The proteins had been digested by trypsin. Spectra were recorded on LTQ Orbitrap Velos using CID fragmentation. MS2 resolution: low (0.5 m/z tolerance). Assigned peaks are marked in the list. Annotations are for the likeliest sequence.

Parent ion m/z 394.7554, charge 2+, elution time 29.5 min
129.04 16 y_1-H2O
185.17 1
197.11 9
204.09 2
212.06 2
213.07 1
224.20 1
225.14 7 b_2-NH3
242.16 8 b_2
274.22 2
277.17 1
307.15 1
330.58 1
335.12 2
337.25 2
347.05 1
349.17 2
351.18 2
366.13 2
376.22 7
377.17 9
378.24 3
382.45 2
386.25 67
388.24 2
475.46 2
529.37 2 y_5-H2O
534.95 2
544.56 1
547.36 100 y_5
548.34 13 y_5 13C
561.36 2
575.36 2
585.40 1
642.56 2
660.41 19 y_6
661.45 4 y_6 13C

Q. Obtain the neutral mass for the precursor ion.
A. The m/z less the proton mass (1.00728), all multiplied by 2, is 787.496 Da.

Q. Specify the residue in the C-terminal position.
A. K = lysine.

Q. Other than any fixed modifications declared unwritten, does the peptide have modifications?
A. No modification to report.

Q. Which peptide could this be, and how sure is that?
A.
  KIPFVGK (98%)

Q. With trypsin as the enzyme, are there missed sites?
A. 1, located after K1.